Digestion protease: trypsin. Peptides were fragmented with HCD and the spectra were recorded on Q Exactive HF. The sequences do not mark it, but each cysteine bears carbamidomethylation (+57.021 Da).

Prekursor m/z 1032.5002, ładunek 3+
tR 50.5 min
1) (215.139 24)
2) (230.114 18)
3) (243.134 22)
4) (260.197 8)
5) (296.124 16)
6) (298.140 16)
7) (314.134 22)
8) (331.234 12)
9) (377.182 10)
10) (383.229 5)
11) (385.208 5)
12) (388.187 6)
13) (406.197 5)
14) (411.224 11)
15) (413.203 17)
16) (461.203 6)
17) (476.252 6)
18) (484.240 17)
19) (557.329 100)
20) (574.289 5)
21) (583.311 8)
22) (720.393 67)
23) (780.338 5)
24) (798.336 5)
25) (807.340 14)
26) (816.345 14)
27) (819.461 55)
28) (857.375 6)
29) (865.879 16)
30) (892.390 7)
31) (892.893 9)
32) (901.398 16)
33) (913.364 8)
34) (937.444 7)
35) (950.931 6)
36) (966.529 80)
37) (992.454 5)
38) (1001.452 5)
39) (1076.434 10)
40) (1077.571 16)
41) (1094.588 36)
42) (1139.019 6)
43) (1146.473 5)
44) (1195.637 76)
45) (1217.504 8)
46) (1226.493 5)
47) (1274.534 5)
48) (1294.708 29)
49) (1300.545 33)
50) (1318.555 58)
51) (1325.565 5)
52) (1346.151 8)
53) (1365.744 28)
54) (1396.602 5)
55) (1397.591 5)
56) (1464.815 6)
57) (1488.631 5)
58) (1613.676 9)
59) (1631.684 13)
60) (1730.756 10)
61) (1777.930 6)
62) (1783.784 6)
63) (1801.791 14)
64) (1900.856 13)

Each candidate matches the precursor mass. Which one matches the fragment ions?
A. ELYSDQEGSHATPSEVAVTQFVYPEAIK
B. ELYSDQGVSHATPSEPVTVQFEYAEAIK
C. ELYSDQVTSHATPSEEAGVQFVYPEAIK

Pick A, ELYSDQEGSHATPSEVAVTQFVYPEAIK. Number of matched b and y ions: 27 for A, 5 for B and 11 for C.

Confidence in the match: 99%
Peaks accounted for:
215.14,a(2)
230.11,internal-TQ
243.13,b(2)
260.20,y(2)
296.12,internal-PSE-18
298.14,internal-PEA
314.13,internal-PSE
331.23,y(3)
377.18,internal-TQF
388.19,b(3)-18
406.20,b(3)
411.22,internal-PEAI
413.20,internal-PSEV
461.20,internal-YPEA
476.25,internal-VTQF
484.24,internal-PSEVA
557.33,y(5)
583.31,internal-PSEVAV
720.39,y(6)
807.34,b(15)-18^2
816.35,b(15)^2
819.46,y(7)
865.88,b(16)^2
892.39,b(17)-18^2
892.89,b(17)-18^2 M+1
901.40,b(17)^2
950.93,b(18)^2
966.53,y(8)
992.45,b(19)-18^2
1001.45,b(19)^2
1077.57,y(9)-17
1094.59,y(9)
1139.02,b(21)^2
1146.47,b(10)
1195.64,y(10)
1217.50,b(11)
1294.71,y(11)
1300.55,b(12)-18
1318.56,b(12)
1365.74,y(12)
1397.59,b(13)-18
1464.82,y(13)
1613.68,b(15)-18
1631.68,b(15)
1730.76,b(16)
1777.93,y(16)
1783.78,b(17)-18
1801.79,b(17)
1900.86,b(18)